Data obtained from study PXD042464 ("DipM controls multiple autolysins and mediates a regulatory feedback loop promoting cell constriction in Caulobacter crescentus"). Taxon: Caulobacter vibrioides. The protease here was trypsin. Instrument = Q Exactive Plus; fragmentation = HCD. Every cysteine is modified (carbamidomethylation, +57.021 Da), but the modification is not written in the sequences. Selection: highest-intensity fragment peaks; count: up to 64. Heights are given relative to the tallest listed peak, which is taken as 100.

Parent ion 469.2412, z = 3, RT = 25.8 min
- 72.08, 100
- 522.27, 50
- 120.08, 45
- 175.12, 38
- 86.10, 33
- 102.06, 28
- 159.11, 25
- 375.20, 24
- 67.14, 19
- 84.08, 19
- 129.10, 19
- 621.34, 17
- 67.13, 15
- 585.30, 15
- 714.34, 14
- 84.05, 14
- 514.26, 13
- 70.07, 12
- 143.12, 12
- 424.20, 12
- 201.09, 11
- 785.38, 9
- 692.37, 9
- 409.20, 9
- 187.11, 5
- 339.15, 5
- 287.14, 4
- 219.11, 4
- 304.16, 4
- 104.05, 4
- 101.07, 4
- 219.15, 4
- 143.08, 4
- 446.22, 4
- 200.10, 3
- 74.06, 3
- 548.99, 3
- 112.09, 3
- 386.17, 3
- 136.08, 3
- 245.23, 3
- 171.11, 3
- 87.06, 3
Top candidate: KAGADAAEAVFAER
Confidence in the match: 99%
Could also be: none found
PTMs: none; Mass error: +1.4 ppm; Cleavages seen: 8 of 13; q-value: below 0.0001; Protein's organism: Caulobacter vibrioides; Precursor neutral mass: 1404.702 Da; Order not shown by the fragments: K1-A6
Peak identities: {"72.08": "immonium V", "522.27": "y4", "120.08": "b3-H2O^2", "175.12": "y1", "102.06": "immonium E", "375.20": "y3", "84.08": "immonium K-NH3", "621.34": "y5", "585.30": "b7", "714.34": "b8", "84.05": "immonium E-H2O", "514.26": "b6", "143.12": "int. AV-CO", "201.09": "int. AE", "785.38": "b9", "692.37": "y6", "287.14": "y2-NH3", "219.11": "int. FA", "304.16": "y2", "143.08": "int. AA", "200.10": "int. AGA", "112.09": "immonium R-NH3", "171.11": "int. AV"}